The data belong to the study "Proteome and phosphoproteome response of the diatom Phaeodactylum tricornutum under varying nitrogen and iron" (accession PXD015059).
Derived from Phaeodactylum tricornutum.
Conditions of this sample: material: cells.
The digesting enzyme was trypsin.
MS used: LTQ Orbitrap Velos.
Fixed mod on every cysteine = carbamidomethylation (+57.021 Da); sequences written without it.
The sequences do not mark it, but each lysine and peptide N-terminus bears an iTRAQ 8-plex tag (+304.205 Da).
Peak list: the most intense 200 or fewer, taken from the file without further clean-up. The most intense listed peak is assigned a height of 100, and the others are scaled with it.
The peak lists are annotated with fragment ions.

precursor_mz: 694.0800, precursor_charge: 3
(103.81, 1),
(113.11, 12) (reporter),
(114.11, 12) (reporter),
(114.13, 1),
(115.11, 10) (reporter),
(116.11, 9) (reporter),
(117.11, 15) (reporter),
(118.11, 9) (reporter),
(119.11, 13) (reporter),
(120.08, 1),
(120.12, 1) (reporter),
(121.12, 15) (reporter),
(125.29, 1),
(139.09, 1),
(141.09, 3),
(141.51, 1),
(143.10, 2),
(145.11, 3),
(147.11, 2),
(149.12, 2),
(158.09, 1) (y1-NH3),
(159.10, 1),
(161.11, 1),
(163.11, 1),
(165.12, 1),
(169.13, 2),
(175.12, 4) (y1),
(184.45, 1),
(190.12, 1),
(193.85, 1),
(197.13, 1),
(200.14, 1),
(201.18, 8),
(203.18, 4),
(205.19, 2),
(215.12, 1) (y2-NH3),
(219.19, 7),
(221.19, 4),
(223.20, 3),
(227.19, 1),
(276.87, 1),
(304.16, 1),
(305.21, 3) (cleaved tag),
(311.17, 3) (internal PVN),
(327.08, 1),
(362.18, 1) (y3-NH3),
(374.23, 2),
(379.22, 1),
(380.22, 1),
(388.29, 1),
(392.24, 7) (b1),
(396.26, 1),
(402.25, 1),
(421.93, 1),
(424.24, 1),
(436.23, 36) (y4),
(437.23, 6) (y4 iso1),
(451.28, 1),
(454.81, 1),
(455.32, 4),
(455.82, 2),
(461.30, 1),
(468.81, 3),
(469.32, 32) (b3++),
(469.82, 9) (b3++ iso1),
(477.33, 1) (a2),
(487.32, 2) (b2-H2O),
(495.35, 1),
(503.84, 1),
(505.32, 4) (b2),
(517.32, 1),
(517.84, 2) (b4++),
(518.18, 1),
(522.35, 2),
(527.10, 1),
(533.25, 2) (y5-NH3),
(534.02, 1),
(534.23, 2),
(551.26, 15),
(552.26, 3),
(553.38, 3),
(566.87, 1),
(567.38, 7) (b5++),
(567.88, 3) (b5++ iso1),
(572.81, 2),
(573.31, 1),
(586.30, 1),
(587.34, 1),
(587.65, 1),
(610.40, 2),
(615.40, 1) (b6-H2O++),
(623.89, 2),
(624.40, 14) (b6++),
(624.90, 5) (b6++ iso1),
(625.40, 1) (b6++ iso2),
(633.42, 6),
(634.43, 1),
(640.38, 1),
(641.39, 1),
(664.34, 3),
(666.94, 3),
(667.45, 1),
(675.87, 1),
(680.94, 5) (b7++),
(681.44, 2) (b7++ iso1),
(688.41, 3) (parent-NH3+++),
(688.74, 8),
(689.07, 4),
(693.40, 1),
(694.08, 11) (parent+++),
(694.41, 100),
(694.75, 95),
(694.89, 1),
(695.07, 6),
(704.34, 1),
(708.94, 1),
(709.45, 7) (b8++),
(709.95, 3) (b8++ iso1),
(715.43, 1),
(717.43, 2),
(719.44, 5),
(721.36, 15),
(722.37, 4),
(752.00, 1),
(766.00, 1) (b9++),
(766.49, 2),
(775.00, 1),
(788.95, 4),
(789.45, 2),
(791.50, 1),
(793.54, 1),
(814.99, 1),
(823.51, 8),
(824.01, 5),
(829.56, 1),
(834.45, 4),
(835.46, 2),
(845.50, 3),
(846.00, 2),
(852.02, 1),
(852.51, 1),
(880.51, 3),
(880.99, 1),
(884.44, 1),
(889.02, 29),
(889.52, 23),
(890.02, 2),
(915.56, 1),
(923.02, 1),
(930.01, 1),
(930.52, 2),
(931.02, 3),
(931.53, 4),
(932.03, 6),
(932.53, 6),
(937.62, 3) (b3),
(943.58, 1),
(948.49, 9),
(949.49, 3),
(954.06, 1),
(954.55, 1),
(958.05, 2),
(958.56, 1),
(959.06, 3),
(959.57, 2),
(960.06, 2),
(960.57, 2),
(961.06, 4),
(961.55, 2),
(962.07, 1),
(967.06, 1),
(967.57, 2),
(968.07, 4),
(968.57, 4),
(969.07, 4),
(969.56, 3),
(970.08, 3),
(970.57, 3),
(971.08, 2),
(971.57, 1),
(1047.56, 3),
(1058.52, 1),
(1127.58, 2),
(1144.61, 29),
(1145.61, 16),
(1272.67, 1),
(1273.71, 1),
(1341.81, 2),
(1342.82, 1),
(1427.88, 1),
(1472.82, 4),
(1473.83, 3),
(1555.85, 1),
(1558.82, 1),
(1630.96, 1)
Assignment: SLKPVNIGINGFGR (high)
Monoisotopic mass: 2079.2414 Da
Precursor error: -11.2 ppm
Bond coverage: 11 of 13
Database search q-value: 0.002
Protein: Triosephosphate isomerase/glyceraldehyde-3-phosphate dehydrogenase (TPI-GapC3, Q9LE93)
Measured neutral mass: 2079.218 Da
Order not shown by the fragments: G11-G13